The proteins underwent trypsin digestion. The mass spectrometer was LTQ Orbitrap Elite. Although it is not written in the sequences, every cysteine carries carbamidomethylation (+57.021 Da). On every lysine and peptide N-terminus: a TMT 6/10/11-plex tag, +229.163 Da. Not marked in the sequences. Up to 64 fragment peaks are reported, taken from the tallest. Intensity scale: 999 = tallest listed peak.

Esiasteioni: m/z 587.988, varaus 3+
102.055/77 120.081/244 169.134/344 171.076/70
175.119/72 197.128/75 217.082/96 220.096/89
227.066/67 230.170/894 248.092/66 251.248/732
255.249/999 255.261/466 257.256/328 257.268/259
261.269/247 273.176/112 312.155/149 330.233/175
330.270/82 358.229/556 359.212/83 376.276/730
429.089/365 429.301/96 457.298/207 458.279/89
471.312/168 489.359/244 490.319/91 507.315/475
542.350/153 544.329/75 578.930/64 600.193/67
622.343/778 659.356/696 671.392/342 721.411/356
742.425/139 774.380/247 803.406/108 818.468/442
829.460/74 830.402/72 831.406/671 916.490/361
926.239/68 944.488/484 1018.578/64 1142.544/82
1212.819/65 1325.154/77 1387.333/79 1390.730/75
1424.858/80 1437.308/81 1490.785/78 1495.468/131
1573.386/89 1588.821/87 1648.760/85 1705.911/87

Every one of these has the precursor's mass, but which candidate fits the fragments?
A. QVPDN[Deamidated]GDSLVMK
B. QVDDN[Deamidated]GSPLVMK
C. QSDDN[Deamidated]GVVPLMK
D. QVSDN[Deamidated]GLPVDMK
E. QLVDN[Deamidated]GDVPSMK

Chosen: D (QVSDN[Deamidated]GLPVDMK). For the b and y ions, the match counts are 4 for A, 4 for B, 6 for C, 12 for D and 4 for E.

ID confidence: 0.99
Ions assigned: 230.170 cleaved tag; 312.155 internal PVD; 330.233 a1; 358.229 b1; 376.276 y1; 429.301 a2; 457.298 b2; 507.315 y2; 544.329 b3; 622.343 y3; 659.356 b4; 721.411 y4; 774.380 b5; 803.406 a6; 818.468 y5; 831.406 b6; 916.490 a7; 944.488 b7